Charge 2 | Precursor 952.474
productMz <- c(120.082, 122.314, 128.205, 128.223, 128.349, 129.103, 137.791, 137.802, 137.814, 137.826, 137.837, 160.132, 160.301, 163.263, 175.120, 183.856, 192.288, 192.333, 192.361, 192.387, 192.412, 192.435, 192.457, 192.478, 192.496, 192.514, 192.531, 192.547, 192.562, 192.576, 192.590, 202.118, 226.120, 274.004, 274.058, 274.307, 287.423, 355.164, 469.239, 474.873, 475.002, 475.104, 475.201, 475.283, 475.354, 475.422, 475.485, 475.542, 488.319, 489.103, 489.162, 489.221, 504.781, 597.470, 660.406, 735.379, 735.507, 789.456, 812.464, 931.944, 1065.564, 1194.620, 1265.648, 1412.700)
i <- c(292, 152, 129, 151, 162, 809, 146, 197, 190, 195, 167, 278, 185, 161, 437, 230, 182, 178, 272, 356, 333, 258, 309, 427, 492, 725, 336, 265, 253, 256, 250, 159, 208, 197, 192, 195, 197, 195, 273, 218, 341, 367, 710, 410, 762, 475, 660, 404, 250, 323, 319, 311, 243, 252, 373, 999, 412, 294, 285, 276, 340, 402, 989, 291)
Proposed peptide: GVSTFM[+15.9949]AEM[+31.9898]LETASILR (90%)
PTMs: oxidation on M6 and dioxidation on M9
Chemical formula: C80H134N20O29S2
Calculated mass: 1902.9067 Da
Share of listed intensity explained: 22%
Backbone bonds with an ion: 8 of 16
Protein: DNA mismatch repair protein Msh2 (MSH2, P43246)
Measured neutral mass: 1902.933 Da
Stretches of unproven order: G1-F5, M9-L10, T12-A13, S14-L16
Fragment assignments: Imm-F at 120.082, a2 at 129.103, y1 at 175.120, b3-18 at 226.120, y4 at 488.319, y6 at 660.406, y7 at 789.456, y9 at 1065.564, y10 at 1194.620, y11 at 1265.648, y12 at 1412.700

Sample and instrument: Origin (species): Homo sapiens. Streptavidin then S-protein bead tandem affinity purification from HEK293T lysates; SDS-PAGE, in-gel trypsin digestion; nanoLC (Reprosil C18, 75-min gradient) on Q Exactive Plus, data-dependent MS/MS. Recorded for this sample: strain: HEK293T; material: cells; treatment: mitomycin C; dose: 100 ng/ml; time: 24 h; extract: tandem affinity purification (streptavidin and S-protein beads). The peptides result from digestion with trypsin. Fragmentation = HCD.